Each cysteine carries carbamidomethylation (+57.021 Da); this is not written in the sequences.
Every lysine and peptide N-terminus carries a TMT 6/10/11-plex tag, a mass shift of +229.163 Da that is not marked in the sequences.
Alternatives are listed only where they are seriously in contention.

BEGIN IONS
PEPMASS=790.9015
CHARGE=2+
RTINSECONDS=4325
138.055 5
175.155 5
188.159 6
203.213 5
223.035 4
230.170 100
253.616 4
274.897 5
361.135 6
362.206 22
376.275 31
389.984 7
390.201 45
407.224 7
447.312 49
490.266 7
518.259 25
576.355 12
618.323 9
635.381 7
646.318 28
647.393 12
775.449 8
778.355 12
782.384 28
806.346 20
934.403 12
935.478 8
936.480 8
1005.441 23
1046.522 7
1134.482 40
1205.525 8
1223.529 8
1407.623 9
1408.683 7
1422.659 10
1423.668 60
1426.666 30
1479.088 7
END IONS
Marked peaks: 376.28 y1 +K, 447.31 y2 +A, 576.36 y3 +E, 647.39 y4 +A, 775.45 y5 +Q, 935.48 y6 +C, 390.20 b1 +C, 518.26 b2 +Q, 646.32 b3 +Q, 806.35 b4 +C, 934.40 b5 +Q, 1005.44 b6 +A, 1134.48 b7 +E, 1205.53 b8 +A, 1046.52 y7-NH3, 362.21 a1, 490.27 a2, 618.32 a3, 778.36 a4, 782.38 parent-NH3^2, 230.17 cleaved tag, 936.48 y6 iso1
Match: CQQCQAEAK
P(correct): 99%
Lower-ranked matches: none
Mods: only the fixed ones; Calculated monoisotopic mass: 1579.7852 Da; Explained intensity: 73%; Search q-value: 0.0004; Protein match: Protein PML (PML, P29590); Measured neutral mass: 1579.788 Da

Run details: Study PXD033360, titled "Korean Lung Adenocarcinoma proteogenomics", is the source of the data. Species: Homo sapiens. Digest: trypsin. The mass spectrometer used was Q Exactive, with HCD as the fragmentation method.